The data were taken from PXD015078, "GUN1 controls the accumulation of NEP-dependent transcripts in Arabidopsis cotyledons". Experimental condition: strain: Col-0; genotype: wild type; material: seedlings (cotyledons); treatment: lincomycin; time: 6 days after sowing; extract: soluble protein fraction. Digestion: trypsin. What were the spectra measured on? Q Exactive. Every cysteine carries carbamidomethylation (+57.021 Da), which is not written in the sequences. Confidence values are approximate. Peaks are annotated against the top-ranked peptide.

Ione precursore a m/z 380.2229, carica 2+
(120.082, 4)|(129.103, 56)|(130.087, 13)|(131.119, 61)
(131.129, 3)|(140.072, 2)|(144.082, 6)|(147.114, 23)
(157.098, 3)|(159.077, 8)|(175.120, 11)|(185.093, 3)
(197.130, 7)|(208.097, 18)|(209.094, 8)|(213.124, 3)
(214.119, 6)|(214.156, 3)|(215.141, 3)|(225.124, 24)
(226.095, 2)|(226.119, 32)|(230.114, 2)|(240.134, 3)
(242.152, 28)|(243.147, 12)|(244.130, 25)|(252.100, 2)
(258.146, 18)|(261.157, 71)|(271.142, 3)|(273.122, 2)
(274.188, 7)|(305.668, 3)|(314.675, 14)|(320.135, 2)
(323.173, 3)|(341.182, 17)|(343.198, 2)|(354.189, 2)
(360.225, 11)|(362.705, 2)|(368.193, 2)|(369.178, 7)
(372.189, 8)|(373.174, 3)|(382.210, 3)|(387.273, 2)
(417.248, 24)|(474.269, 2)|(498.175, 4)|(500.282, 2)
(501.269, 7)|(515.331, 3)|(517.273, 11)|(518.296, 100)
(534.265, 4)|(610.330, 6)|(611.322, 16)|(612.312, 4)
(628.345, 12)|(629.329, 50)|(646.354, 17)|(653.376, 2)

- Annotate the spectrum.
  147.114 is y(1), 261.157 is y(2), 360.225 is y(3), 417.248 is y(4), 518.296 is y(5), 646.354 is y(6), 242.152 is b(2), 343.198 is b(3), 129.103 is y(1)-H2O, 130.087 is y(1)-NH3, 243.147 is y(2)-H2O, 244.130 is y(2)-NH3, 500.282 is y(5)-H2O, 501.269 is y(5)-NH3, 628.345 is y(6)-H2O, 629.329 is y(6)-NH3, 314.675 is y(6)-H2O++, 225.124 is b(2)-NH3, 382.210 is b(4)-H2O, 214.156 is a(2), 157.098 is int GV, 159.077 is int TG, 214.119 is int VN, 230.114 is int QT, 240.134 is int TGV-H2O, 258.146 is int TGV, 271.142 is int GVN, 372.189 is int TGVN

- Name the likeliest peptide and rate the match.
  1. LQTGVNK - 0.99

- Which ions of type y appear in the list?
  y1, y2, y3, y4, y5 and y6.

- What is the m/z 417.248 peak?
  What appears at m/z 417.248 is y(4), namely the last 4 residues (GVNK), charge 1+.

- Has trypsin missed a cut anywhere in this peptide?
  It has none.

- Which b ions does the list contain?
  b2 and b3.